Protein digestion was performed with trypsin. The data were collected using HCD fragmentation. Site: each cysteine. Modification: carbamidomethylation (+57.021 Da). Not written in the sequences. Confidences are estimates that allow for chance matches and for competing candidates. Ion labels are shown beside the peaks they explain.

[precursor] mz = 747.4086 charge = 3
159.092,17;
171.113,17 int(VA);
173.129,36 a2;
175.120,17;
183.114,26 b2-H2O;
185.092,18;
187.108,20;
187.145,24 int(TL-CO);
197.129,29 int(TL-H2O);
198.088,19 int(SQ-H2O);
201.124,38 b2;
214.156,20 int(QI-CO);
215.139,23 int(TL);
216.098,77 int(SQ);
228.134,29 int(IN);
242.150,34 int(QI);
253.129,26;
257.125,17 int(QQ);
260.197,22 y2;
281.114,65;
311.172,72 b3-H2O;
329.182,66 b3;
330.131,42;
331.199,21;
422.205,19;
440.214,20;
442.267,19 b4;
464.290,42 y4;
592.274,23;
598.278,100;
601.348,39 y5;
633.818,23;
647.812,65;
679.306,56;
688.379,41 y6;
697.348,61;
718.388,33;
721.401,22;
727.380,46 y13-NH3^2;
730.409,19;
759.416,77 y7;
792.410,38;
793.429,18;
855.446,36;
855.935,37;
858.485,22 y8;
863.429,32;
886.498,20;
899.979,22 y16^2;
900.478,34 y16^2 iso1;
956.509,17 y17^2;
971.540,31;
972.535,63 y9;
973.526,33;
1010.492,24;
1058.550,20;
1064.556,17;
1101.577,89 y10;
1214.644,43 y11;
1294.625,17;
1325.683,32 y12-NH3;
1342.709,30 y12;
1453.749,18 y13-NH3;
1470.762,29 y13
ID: LSQINTLQQLENVASHGFLK, 99%
Monoisotopic mass: 2239.1961 Da
Mass error: +3.5 ppm
Share of listed intensity explained: 55%
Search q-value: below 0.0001
Measured neutral mass: 2239.204 Da